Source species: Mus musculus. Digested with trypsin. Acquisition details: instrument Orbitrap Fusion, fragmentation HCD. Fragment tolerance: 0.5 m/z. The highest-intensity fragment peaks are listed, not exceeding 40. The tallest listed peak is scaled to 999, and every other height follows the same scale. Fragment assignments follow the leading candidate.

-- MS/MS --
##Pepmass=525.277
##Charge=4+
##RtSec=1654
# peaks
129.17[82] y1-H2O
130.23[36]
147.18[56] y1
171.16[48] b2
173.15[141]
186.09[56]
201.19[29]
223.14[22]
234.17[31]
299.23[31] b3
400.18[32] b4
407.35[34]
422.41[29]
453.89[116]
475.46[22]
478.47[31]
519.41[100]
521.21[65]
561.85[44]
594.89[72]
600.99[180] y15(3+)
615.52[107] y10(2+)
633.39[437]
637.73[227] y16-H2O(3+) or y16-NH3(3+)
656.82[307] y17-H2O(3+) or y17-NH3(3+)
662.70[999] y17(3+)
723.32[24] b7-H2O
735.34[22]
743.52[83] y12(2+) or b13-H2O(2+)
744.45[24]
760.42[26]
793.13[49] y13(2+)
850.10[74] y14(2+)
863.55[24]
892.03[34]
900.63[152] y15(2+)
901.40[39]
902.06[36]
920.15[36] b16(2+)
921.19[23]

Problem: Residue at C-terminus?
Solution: Lysine, written K.

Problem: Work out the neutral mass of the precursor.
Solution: M = (m/z − 1.00728) × 4 = 2097.079 Da.

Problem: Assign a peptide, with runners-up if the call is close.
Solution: IGQTNVQKPDRHEGFMLK
Posterior probability: 99%

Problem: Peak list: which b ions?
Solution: b2, b3, b4 and b16.

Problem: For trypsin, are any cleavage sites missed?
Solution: Missed after R11; count 1.